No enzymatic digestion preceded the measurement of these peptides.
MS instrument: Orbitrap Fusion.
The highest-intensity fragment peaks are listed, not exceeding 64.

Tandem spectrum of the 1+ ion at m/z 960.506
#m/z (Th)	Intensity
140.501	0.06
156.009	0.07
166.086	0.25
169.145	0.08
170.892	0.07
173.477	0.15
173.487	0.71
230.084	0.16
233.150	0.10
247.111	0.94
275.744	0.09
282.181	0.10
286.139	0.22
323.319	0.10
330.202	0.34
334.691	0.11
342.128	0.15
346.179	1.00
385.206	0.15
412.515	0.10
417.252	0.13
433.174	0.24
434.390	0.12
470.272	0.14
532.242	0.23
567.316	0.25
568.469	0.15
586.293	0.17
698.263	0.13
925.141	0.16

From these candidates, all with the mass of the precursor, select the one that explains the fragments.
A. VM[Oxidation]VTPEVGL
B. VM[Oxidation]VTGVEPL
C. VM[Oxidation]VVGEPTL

C fits best.

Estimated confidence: 98%
Fragment annotation: [(233.150, "y(2)"), (247.111, "b(2)"), (282.181, "b(3)-CH4SO"), (286.139, "int VGE"), (330.202, "y(3)"), (346.179, "b(3)"), (385.206, "int VVGE"), (567.316, "b(6)-CH4SO")]